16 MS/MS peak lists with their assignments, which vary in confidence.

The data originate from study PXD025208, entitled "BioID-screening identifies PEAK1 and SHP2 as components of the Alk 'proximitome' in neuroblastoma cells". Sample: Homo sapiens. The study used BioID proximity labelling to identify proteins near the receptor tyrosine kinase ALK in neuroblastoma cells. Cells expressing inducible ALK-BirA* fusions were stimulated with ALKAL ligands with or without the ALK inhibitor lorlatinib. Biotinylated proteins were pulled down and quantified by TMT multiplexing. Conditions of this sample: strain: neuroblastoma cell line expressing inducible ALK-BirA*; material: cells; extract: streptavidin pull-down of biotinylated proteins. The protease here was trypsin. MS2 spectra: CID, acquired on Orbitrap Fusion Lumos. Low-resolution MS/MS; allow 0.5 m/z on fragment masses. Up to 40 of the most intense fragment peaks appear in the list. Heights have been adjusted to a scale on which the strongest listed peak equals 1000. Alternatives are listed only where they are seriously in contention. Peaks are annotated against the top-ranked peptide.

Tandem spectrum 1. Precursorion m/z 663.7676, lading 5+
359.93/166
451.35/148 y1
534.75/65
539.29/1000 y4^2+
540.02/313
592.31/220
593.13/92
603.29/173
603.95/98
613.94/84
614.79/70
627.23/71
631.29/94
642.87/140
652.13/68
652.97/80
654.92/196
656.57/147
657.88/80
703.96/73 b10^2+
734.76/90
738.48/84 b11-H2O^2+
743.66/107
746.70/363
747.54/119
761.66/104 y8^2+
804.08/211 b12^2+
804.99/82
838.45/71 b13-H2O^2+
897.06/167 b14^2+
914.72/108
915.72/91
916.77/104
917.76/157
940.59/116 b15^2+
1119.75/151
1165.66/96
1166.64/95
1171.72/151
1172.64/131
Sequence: [TMTpro]-METTHSFGNPSISVSTQQPPK[TMTpro]K[TMTpro] via the M+1 peak
Confidence: high
Runners-up: none in contention
Mods: a TMTpro tag on the N-terminus, a TMTpro tag on K21 and a TMTpro tag on K22 | Organism: Homo sapiens | Order taken from the database: M1-P10, S11-I12, S13-V14, T16-Q18, P19-K21

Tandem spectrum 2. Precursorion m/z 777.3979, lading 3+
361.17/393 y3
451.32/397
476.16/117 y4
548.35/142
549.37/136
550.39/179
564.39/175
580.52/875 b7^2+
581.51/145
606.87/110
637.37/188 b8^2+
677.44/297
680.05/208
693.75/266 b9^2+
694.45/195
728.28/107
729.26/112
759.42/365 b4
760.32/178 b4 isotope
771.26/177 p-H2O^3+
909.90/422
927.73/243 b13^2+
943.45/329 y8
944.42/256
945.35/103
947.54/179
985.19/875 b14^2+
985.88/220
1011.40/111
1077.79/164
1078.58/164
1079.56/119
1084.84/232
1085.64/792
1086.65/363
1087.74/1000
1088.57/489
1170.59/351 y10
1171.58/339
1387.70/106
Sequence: [TMTpro]-FSGYREDNIPQLEDVSR via the M+1 peak
Confidence: high
Runners-up: none in contention
Mods: a TMTpro tag on the N-terminus | Organism: Homo sapiens | Order taken from the database: F1-Y4, R5-D7, P10-E13, V15-R17

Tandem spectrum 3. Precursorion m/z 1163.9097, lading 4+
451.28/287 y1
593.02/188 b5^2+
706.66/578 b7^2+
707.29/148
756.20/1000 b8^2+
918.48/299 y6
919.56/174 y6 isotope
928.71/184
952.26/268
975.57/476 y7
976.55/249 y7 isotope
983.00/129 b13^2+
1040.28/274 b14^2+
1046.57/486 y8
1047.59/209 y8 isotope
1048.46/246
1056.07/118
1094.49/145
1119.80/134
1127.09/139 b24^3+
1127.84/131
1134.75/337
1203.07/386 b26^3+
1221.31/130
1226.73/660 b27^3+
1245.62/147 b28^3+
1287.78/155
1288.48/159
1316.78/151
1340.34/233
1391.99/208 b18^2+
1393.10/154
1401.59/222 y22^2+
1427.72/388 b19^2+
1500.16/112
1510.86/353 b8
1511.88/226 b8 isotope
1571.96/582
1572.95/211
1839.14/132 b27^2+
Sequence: [TMTpro]-K[TMTpro]QGFDLNVPGGEIDASLK[TMTpro]APDVDVNIAGPDAALK[TMTpro] via the M+1 peak
Confidence: moderate
Runners-up: [TMTpro]-K[TMTpro]QGFDLNVPGGEIDASLK[TMTpro]APDVDVN[Deamidated]IAGPDAALK[TMTpro] [very low]
The 1 Da shift has two readings: isotope or deamidation.

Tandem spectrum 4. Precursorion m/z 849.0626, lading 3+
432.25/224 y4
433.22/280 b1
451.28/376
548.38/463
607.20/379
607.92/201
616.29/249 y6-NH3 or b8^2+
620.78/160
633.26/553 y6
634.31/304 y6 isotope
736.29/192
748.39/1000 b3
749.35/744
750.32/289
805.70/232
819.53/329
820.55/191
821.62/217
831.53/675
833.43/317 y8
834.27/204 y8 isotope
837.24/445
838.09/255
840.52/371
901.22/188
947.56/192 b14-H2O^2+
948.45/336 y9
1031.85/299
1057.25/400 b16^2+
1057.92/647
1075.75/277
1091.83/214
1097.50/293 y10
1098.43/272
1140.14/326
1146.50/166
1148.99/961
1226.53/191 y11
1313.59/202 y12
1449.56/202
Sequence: [TMTpro]-QWEVPDTASEC[Methylthio]DSLNSSIGR via the M+1 peak
Confidence: high
Runners-up: none in contention
Mods: a TMTpro tag on the N-terminus and methylthio (MMTS) blocking on C11 | Organism: Homo sapiens | Order taken from the database: W2-E3, V4-A8, S13-L14, N15-S16, S17-R20

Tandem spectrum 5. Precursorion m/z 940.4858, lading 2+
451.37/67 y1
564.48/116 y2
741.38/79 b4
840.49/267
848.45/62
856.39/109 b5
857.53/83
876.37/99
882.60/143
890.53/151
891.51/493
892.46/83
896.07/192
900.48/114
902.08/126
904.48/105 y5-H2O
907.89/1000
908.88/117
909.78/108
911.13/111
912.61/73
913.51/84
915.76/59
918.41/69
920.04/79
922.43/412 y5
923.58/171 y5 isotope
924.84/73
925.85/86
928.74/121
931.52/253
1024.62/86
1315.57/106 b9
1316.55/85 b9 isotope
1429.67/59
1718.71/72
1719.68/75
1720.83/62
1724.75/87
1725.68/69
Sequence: [TMTpro]-SAYDDTENDLK[TMTpro] via the M+1 peak
Confidence: high
Runners-up: [TMTpro]-SAYDDTEN[Deamidated]DLK[TMTpro] [very low]
The 1 Da shift has two readings: isotope or deamidation.
Mods: a TMTpro tag on the N-terminus and a TMTpro tag on K11 | Organism: Homo sapiens | Order taken from the database: S1-D4, E7-D9

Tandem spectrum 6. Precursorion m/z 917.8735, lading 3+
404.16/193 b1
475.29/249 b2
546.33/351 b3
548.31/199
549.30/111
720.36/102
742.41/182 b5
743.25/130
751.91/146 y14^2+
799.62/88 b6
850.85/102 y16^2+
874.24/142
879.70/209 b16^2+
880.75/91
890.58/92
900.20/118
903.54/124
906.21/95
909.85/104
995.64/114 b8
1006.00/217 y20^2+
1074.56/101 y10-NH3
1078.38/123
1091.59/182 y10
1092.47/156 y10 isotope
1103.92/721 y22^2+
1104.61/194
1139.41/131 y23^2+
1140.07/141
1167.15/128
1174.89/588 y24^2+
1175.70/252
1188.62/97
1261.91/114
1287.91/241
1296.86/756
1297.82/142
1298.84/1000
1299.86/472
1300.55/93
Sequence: [TMTpro]-VAAPVGPVGPTPTVLPMGAPVPR[Methyl]PR
Confidence: very low
Runners-up: none in contention

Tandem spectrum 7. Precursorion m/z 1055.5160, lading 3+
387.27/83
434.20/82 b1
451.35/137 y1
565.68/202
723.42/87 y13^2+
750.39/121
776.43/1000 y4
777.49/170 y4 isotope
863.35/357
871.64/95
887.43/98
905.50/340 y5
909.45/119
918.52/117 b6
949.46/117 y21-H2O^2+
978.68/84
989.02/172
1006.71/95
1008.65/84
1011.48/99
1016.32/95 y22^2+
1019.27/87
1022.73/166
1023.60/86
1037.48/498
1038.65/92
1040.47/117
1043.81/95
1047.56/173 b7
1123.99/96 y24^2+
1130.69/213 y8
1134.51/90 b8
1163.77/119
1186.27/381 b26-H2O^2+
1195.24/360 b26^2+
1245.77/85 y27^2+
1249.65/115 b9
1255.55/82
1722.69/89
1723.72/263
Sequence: [TMTpro]-ELQDGAESN[Deamidated]GGGGGGGAGSGGGPGAEPDLK[TMTpro]
Confidence: moderate
Runners-up: none in contention

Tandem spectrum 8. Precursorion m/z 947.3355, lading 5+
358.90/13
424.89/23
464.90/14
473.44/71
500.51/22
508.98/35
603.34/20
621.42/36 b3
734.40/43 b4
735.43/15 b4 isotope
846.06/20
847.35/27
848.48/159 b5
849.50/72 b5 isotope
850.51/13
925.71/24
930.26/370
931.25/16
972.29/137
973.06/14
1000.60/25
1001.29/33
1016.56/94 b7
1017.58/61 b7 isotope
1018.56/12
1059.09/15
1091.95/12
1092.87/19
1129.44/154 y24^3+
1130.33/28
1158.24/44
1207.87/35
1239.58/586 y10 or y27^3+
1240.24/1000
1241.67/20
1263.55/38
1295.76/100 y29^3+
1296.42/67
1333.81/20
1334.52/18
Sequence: [TMTpro]-TQSLNPAPFSPLTAQQMK[TMTpro]PEK[TMTpro]PSTLQRPQETVIR via the M+1 peak
Confidence: high
Runners-up: none in contention
Mods: a TMTpro tag on the N-terminus, a TMTpro tag on K18 and a TMTpro tag on K21 | Organism: Homo sapiens | Order taken from the database: T1-S3, P6-A7, P8-S10, P11-R34

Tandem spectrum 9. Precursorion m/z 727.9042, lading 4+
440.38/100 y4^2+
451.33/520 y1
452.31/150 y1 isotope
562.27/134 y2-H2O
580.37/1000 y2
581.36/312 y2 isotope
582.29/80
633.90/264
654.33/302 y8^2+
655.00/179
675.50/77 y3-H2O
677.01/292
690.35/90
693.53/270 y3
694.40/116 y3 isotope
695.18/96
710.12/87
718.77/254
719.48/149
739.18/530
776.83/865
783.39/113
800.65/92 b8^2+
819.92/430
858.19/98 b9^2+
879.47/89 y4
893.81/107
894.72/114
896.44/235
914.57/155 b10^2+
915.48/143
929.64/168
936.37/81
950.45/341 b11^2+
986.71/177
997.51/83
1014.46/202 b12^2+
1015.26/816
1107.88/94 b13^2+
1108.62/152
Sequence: [TMTpro]-AYVWDNNK[TMTpro]DLAEWLEK[TMTpro] via the M+2 peak
Confidence: very high
Runners-up: none in contention
Mods: a TMTpro tag on the N-terminus, a TMTpro tag on K8 and a TMTpro tag on K16 | Organism: Homo sapiens | Order taken from the database: A1-K8

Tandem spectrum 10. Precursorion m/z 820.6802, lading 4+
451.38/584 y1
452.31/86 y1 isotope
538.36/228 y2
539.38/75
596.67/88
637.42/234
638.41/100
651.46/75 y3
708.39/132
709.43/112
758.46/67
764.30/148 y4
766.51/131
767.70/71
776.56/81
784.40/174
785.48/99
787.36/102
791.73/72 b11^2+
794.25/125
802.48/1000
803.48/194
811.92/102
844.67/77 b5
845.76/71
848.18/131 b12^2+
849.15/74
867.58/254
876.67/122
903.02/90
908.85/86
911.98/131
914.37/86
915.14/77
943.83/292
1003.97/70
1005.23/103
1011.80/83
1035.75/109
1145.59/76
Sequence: [TMTpro]-TLPEVC[Methylthio]SEQDELDFLMEALIISK[TMTpro] via the M+2 peak
Confidence: high
Runners-up: none in contention
Mods: a TMTpro tag on the N-terminus, methylthio (MMTS) blocking on C6 and a TMTpro tag on K23 | Organism: Homo sapiens | Order taken from the database: T1-V5, C6-E11, D13-L19

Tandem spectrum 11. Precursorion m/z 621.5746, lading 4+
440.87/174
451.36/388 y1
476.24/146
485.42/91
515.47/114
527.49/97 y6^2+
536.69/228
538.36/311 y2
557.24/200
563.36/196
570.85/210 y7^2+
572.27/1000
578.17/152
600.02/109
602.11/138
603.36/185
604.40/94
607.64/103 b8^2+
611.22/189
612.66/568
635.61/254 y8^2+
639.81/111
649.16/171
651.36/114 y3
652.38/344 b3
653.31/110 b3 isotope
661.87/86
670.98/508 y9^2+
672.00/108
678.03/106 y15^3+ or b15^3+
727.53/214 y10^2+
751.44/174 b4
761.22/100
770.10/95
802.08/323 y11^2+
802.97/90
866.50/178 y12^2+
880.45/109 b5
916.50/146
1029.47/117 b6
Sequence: [TMTpro]-FAEVEC[Methylthio]LAESHQHLSK[TMTpro] via the M+1 peak
Confidence: very high
Runners-up: none in contention
Mods: a TMTpro tag on the N-terminus, methylthio (MMTS) blocking on C6 and a TMTpro tag on K16 | Organism: Homo sapiens | Order taken from the database: F1-E3, H11-H13

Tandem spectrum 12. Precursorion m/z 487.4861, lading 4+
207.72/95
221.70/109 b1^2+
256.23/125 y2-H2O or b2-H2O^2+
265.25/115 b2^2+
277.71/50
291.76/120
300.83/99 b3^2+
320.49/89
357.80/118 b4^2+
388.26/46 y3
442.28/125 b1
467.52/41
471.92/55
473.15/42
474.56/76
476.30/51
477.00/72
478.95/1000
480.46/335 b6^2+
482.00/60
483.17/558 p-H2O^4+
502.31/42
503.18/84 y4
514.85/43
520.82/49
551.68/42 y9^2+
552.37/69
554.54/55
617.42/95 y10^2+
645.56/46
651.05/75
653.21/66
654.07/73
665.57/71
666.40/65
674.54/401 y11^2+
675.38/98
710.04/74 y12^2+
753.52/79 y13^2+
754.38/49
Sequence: [TMTpro]-HSANMNFSNHN[Deamidated]NVR
Confidence: low
Runners-up: [TMTpro]-HSANMN[Deamidated]FSNHNNVR [very low]; [TMTpro]-HSANMNFSN[Deamidated]HNNVR [very low]
These differ only in where the modification sits.
Organism: Homo sapiens

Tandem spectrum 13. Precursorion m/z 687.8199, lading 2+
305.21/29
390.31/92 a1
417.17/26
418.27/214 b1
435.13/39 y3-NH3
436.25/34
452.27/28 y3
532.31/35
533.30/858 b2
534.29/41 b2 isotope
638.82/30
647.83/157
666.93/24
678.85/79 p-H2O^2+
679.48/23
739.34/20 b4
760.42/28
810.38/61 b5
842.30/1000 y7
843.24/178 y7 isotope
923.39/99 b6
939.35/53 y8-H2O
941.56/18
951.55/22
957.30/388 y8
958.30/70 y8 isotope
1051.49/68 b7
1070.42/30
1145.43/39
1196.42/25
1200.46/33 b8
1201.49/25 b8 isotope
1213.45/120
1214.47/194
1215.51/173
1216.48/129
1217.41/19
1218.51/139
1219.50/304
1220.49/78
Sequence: [TMTpro]-IN[Deamidated]GC[Methylthio]AIQC[Methylthio]R
Confidence: very high
Runners-up: none in contention
Mods: a TMTpro tag on the N-terminus, deamidation on N2, methylthio (MMTS) blocking on C4 and methylthio (MMTS) blocking on C8 | Organism: Homo sapiens | Order taken from the database: G3-C4

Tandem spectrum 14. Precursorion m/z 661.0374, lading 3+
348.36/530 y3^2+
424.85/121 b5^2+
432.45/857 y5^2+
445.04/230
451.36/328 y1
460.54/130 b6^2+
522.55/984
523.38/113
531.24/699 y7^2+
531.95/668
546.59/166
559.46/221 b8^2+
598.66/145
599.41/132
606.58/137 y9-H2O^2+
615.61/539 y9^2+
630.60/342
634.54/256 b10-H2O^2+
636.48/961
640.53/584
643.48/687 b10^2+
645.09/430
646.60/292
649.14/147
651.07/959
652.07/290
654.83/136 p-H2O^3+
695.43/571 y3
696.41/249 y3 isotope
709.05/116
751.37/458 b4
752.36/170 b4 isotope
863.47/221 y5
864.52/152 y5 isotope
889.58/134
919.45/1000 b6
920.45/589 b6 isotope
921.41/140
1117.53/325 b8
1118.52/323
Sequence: [TMTpro]-SC[Methylthio]PLPAPTPAPFK[TMTpro] via the M+1 peak
Confidence: very high
Runners-up: none in contention
Mods: a TMTpro tag on the N-terminus, methylthio (MMTS) blocking on C2 and a TMTpro tag on K13 | Organism: Homo sapiens | Order taken from the database: S1-L4, P7-T8, P9-A10, P11-F12

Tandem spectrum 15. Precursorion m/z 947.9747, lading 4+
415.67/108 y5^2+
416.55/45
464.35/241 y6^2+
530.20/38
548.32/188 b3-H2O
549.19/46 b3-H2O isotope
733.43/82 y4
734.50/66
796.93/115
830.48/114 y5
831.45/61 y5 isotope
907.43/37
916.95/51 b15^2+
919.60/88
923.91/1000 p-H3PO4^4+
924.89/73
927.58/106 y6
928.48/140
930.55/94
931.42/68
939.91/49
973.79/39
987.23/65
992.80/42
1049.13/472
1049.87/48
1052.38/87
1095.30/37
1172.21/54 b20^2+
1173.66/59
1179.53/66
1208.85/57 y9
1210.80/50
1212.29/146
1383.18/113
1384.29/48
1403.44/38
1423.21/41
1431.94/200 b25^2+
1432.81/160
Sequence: [TMTpro]-SSSPAGETEGDREPQARPGEGT[Phospho]APLPPPGQK[TMTpro]
Confidence: very low
Runners-up: [TMTpro]-SSS[Phospho]PAGETEGDREPQARPGEGTAPLPPPGQK[TMTpro] [very low]; [TMTpro]-SSSPAGET[Phospho]EGDREPQARPGEGTAPLPPPGQK[TMTpro] [very low]; [TMTpro]-SS[Phospho]SPAGETEGDREPQARPGEGTAPLPPPGQK[TMTpro] [very low]
These differ only in where the modification sits.

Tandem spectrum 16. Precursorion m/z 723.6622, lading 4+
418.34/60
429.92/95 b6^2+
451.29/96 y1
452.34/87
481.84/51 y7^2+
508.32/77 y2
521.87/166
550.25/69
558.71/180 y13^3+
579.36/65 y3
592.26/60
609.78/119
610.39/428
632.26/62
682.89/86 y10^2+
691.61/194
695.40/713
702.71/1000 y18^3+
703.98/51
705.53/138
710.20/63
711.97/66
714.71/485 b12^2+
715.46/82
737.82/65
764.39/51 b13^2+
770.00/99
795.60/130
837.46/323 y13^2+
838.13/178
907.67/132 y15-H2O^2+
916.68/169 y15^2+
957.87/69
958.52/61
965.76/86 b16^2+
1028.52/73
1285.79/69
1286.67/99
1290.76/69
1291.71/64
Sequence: [TMTpro]-VTGPQATTGTPLVTMR[Methyl]PASQAGK[TMTpro]
Confidence: very low
Runners-up: none in contention